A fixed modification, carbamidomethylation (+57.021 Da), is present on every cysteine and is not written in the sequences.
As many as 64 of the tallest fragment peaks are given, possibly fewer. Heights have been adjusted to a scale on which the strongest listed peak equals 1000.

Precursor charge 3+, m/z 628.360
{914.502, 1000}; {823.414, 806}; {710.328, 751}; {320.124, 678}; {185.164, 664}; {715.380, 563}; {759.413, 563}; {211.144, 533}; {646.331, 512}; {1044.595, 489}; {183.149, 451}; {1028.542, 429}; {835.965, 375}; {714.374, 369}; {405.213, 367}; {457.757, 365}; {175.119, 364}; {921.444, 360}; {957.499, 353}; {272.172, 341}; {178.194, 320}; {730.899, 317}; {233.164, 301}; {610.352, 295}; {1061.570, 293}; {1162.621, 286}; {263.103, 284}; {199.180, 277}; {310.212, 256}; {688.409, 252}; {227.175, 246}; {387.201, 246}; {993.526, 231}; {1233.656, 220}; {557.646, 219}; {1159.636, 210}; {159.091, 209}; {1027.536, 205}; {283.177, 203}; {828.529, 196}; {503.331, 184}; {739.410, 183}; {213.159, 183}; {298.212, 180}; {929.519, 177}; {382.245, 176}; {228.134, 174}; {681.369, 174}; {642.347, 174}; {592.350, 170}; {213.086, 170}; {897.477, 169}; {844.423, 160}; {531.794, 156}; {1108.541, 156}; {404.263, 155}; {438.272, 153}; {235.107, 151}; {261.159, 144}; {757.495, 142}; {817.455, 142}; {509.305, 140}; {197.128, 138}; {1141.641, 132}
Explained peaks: {"y1 +R": 175.119, "y3 +TK": 404.263, "y4 +V": 503.331, "y6 +NA": 688.409, "y7 +E": 817.455, "y8 +P": 914.502, "y8^2": 457.757, "y9 +F": 1061.570, "y10 +T": 1162.621, "y11 +A": 1233.656, "y12^2 +Q": 681.369, "y13^2 +V": 730.899, "y15^2 +PL": 835.965, "y15^3": 557.646, "b2 +LV": 213.159, "b3 +P": 310.212, "y8-NH3": 897.477, "a2": 185.164, "internal PLVQ": 438.272, "internal PLVQA": 509.305, "internal PLVQAT": 610.352}
Possible sequences: {"LVPLVQATFPENAVTKR": "99%"}
Modified residues: none
Chemical formula: C86H143N23O24
Monoisotopic mass: 1882.0676 Da
Matched intensity: 32%
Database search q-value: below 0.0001
Protein: Ankyrin-1 (ANK1, P16157)
Order not fixed by the main ion series: L1-V2, N12-A13, T15-K16
Another precursor seems to contribute: FDGILGM[+15.9949]AYPR, charge 2, m/z 628.31; its peaks: b2 263.103, y2 272.172, b3 320.124, y6 710.328, y7 823.414, y10 1108.541

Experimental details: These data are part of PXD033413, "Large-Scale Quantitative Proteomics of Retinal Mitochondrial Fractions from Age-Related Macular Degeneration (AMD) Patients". Sampled organism(s): Homo sapiens. Digestion: trypsin. The data come from Orbitrap Fusion Lumos.